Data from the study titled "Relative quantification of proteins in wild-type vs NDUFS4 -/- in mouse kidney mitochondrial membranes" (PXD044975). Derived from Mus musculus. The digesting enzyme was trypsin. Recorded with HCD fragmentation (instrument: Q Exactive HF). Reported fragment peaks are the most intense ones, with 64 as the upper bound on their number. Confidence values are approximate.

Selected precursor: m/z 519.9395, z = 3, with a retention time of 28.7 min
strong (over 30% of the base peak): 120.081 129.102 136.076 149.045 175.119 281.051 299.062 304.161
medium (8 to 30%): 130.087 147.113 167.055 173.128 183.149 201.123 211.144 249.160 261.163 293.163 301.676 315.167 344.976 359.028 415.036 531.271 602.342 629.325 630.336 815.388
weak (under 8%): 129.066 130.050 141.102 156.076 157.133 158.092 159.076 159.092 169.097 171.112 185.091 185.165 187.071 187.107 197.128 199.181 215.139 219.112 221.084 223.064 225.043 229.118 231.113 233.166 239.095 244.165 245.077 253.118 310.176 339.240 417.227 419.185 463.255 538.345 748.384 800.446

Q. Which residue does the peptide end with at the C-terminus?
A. R (arginine).

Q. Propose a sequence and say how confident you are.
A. RIM(ox)NVIGEPIDER
Posterior probability: 0.99

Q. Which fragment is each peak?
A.
  175.119 y1
  304.161 y2
  419.185 y3
  629.325 y5
  315.167 y5^2
  815.388 y7
  417.227 b3
  531.271 b4
  630.336 b5
  800.446 b7
  158.092 y1-NH3
  602.342 a5

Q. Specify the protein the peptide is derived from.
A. ATP synthase F(1) complex catalytic subunit beta, mitochondrial (Atp5f1b, P56480), residues 143 to 155.

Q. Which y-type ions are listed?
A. y1, y2, y3, y5 and y7.